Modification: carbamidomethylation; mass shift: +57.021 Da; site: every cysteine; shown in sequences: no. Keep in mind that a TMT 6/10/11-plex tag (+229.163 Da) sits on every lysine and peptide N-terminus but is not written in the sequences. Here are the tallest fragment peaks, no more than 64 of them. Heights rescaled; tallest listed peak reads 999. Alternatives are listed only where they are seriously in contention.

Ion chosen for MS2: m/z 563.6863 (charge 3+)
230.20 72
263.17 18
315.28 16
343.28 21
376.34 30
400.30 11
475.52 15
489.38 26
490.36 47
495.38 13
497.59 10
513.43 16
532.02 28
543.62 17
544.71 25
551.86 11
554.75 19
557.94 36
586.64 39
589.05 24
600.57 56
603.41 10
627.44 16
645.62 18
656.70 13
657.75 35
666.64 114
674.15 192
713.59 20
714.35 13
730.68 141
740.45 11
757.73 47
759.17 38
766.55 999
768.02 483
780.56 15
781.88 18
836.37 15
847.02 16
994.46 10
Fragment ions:
343.28  b(1)
376.34  y(1)
489.38  y(2)
532.02  y(7)^2
544.71  b(8)^2
557.94  prec-H2O^3
589.05  y(8)^2
657.75  b(10)^2
674.15  y(10)^2
Top candidate: LGINEPPHLLK
Confidence in the match: 99%
Calculated mass: 1688.0391 Da | Precursor error: -1.2 ppm | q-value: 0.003 | Source protein: Very large A-kinase anchor protein (CRYBG3, Q68DQ2) | Termini: one end was not made by the enzyme | Residues the ladder does not order: G2-I3, E5-H8

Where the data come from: The sample was taken from Homo sapiens. Recorded for this sample: material: cells (streptavidin-enriched proximity-labeled proteins); genotype: doxycycline-inducible AT1R-APEX overexpression; extract: biotin-streptavidin enrichment; method: TMT multiplexed labeling, Orbitrap. Digestion of the proteins employed trypsin. Fragmentation technique: CID. Fragments were measured at unit resolution, so match them within 0.5 m/z.